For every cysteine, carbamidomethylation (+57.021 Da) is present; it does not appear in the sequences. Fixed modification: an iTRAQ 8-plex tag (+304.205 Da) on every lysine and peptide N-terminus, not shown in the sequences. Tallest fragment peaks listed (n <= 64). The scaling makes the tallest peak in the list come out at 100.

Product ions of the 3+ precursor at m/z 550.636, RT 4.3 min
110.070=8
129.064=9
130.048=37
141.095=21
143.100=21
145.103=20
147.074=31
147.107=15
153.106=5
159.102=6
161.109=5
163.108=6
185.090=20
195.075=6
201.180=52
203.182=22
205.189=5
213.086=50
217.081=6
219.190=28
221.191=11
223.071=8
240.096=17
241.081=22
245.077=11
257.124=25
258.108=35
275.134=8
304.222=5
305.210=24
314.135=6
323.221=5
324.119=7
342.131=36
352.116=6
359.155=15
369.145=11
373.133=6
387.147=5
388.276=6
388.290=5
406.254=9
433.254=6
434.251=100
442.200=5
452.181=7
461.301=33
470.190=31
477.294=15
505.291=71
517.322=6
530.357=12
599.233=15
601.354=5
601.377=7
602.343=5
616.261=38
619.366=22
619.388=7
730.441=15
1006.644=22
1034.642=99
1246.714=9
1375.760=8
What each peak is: y1-H2O at 129.064, y1-NH3 at 130.048, y1 at 147.074, int. PD-CO at 185.090, int. PD at 213.086, int. DE-CO at 217.081, int. DE at 245.077, y2-H2O at 257.124, y2-NH3 at 258.108, y2 at 275.134, cleaved tag at 305.210, int. PDE-H2O at 324.119, int. PDE at 342.131, int. DEQ at 373.133, y3-NH3 at 387.147, a1 at 406.254, b1 at 434.251, int. PDEQ at 470.190, a2 at 477.294, b2 at 505.291, int. PK at 530.357, y5-NH3 at 599.233, b3 at 602.343, y5 at 616.261, a4 at 1006.644, b4 at 1034.642, b6 at 1246.714, b7 at 1375.760
Proposed sequence: EAPKPDEQQ
How sure: 99%
Competing matches: -
Modified residues: only the fixed ones | Formula: C57[13C]14H116N18[15N]2O24 | Monoisotopic mass: 1648.8882 Da | Residues the ladder does not order: P5-D6

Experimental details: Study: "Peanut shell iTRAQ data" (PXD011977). The specimen is from Arachis hypogaea. Conditions of this sample: run type: fraction series; material: shell; extract: high-pH reversed-phase peptide fraction; itraq channels: mixed treatment conditions. Peptides were generated by digestion with trypsin. Instrument of acquisition: TripleTOF 5600.